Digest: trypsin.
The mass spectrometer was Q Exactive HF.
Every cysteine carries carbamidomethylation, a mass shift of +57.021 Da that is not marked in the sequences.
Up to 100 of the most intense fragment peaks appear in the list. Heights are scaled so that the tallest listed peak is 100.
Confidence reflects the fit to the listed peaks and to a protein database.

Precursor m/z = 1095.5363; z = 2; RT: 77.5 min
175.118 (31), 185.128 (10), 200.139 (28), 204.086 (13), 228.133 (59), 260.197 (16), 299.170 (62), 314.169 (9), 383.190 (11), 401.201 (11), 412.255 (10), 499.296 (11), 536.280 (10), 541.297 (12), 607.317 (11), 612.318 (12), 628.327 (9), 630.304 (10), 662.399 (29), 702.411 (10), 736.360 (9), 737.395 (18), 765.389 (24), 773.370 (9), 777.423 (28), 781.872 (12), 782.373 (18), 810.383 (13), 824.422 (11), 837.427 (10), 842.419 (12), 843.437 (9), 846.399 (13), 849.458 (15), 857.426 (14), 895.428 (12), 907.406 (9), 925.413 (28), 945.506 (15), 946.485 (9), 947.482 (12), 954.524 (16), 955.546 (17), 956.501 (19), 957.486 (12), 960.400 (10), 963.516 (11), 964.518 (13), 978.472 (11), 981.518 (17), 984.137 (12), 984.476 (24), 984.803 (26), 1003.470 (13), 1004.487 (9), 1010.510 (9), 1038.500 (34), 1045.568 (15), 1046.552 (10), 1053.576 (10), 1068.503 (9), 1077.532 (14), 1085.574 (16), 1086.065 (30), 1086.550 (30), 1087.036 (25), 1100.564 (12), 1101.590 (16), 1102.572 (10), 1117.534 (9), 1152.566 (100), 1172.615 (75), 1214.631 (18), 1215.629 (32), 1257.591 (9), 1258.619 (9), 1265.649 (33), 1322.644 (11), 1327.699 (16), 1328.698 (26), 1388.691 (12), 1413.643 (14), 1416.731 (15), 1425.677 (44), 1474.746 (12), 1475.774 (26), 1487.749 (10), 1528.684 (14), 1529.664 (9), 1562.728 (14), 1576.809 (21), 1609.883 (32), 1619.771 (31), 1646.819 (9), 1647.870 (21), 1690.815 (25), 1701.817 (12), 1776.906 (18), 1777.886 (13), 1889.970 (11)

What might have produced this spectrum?
#1 ALSEVAGHCLPYDDLFQVR | high, 99%

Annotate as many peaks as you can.
y1 175.118
b2 185.128
b4-18 383.190
b4 401.201
b7 628.327
y5 662.399
a8 737.395
b8 765.389
y6 777.423
y12(2+) 781.872
y12(2+) isotope 782.373
y13(2+) 810.383
y15(2+) 895.428
b9-18 907.406
b9 925.413
y17(2+) 1003.470
a10 1010.510
b10 1038.500
b11-18 1117.534
y9 1152.566
y10 1265.649
b13 1413.643
y11 1425.677
y12 1562.728
y13 1619.771
Probably mixed in: NLALEATFINHNFSQQVLK (2+), giving b2 228.133, y2 260.197, b3 299.170, b4 412.255, b5 541.297, y6 702.411, y10 1214.631, y11 1327.699